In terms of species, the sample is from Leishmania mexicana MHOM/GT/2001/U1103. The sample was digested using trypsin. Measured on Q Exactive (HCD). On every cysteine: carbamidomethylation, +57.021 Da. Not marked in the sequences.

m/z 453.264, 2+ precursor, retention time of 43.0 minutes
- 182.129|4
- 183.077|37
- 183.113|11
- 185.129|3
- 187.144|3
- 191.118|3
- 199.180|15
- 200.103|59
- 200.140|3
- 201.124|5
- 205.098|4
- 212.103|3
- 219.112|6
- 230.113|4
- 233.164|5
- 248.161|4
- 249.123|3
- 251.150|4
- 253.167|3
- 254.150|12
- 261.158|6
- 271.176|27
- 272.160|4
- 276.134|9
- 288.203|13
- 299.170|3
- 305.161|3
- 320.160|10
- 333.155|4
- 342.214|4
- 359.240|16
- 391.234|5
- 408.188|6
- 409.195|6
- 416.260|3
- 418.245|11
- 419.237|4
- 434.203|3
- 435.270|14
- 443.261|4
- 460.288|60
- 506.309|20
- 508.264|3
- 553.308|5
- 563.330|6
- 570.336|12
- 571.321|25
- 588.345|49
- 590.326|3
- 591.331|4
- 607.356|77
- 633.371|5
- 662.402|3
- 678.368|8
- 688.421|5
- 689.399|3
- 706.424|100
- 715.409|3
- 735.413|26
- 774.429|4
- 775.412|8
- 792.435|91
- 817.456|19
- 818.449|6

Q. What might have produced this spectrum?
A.
  LGFQTALR (0.99)

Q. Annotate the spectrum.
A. 288.203: y2, 359.240: y3, 460.288: y4, 588.345: y5, 735.413: y6, 792.435: y7, 271.176: y2-NH3, 342.214: y3-NH3, 443.261: y4-NH3, 570.336: y5-H2O, 571.321: y5-NH3, 774.429: y7-H2O, 775.412: y7-NH3, 333.155: int(GFQ), 434.203: int(GFQT)

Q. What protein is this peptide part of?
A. H(+)-exporting diphosphatase (LMXM_30_1220, E9B1S0), residues 220 to 227.

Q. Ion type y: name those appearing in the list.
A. y2, y3, y4, y5, y6 and y7.

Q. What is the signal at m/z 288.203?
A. m/z 288.203 is due to y2, that is, the last 2 residues (LR), charge 1+.